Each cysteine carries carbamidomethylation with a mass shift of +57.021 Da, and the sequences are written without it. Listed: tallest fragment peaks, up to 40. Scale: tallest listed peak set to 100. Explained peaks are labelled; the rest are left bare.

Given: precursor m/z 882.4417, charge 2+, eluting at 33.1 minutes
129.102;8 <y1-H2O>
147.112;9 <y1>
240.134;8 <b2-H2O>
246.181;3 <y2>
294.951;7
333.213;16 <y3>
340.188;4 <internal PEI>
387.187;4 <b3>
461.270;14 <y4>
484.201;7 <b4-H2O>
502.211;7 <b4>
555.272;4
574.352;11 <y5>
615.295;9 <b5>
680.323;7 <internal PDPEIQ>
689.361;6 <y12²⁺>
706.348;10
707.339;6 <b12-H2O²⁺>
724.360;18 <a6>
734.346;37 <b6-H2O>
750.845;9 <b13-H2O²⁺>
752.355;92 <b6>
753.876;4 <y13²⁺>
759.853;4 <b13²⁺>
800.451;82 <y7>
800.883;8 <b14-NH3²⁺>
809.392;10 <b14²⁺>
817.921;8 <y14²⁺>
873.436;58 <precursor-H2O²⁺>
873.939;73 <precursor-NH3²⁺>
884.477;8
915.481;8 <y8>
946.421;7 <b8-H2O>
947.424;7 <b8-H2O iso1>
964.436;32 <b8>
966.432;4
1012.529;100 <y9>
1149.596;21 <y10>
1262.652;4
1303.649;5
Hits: {"EKEDLHPDPEIQSVK": "99%"}
Elemental formula: C76H122N20O28
Precursor mass error: -2.8 ppm
Explained intensity: 94%
Backbone bonds with an ion: 13 of 14
Protein match: Neural cell adhesion molecule L1-like protein (CHL1, O00533)
Location: 1115-1129
Observed mass: 1762.869 Da

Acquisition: organism=Homo sapiens. Digested with trypsin. Precursor fragmentation: HCD.